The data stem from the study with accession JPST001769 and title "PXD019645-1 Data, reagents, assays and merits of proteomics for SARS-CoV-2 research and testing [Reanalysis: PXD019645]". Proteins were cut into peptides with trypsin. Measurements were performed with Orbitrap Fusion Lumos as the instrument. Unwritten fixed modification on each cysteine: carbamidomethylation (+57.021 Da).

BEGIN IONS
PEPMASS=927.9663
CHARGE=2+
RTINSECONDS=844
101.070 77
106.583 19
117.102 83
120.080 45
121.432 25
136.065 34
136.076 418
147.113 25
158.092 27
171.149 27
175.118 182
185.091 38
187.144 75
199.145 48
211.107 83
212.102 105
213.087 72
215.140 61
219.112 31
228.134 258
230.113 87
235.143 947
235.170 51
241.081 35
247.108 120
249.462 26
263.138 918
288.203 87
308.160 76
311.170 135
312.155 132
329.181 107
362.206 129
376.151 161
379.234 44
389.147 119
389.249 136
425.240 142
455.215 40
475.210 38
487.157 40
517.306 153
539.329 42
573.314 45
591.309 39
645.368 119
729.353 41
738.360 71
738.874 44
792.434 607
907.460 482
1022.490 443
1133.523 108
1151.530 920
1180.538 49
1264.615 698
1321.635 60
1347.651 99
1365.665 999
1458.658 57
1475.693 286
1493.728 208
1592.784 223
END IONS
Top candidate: YVVQTLEDDFQQTLR (prob. 0.99)
Modified residues: none
Chemical formula: C82H127N21O28
Observed mass: 1853.918 Da
Annotated peaks: y11 (1365.665), a2 (235.143), y9 (1151.530), b2 (263.138), y10 (1264.615), y6 (792.434), y7 (907.460), y8 (1022.490), Y immonium (136.076), y12-H2O (1475.693), internal VQ (228.134), y13 (1592.784), y12 (1493.728), y1 (175.118), y4 (517.306), y3 (389.249), internal VQT-H2O (311.170), b3 (362.206), y5 (645.368), y9-H2O (1133.523), internal VQT (329.181), internal QT-H2O (212.102), y11-H2O (1347.651), internal QT (230.113), y2 (288.203), Q immonium (101.070), internal TL-CO (187.144), y12-H2O(2+) (738.360), internal TL (215.140), internal VV (199.145), F immonium (120.080), b5 (591.309), y1-NH3 (158.092), internal VV-CO (171.149)